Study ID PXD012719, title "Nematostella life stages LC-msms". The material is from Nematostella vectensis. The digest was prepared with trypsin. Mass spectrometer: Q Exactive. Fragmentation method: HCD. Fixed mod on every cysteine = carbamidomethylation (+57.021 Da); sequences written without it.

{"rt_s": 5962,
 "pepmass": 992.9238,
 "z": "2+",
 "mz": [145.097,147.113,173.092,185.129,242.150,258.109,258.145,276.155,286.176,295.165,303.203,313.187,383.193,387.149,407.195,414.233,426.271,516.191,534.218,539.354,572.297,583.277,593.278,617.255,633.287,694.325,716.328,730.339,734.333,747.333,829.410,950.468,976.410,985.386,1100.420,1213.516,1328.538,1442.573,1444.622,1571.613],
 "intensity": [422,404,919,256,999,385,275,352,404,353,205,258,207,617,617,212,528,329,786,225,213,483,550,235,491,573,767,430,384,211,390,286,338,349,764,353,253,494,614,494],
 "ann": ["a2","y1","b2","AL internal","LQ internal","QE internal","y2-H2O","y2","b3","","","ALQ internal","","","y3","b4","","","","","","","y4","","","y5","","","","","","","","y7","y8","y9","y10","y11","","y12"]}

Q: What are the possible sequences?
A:
* TALQENDIDCMTWMEK (confidence 0.99)

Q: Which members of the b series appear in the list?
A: b2, b3 and b4.